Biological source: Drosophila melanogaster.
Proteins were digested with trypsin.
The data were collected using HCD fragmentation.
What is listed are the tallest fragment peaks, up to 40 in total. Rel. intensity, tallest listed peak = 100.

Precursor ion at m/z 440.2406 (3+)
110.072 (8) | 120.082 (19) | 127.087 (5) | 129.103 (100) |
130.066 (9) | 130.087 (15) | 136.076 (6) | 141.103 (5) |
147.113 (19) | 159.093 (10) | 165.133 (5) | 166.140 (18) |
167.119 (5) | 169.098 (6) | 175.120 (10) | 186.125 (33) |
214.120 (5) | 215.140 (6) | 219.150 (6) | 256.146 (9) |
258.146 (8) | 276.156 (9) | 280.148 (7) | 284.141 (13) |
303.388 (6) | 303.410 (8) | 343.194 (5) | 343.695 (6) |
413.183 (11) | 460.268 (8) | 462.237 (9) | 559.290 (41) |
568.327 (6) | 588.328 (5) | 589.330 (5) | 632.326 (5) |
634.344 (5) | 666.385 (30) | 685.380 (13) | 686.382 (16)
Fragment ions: y1+ +K at 147.113; y2+ +E at 276.156; y3+ +W at 462.237; y4+ +P at 559.290; y4++ at 280.148; b5+ at 632.326; y1-H2O+ at 129.103; y1-NH3+ at 130.087; y2-H2O+ at 258.146; b5-CH4SO+ at 568.327; int(PWE) at 413.183; imm W at 159.093
Assignment: KM[Oxidation]LGWKPWEK (98%)
Elemental formula: C63H95N15O14S; Theoretical neutral mass: 1317.6904 Da; Error: +7.3 ppm; Backbone bonds with an ion: 5 of 9; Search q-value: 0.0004; Observed mass: 1317.700 Da; Order not shown by the fragments: K1-W5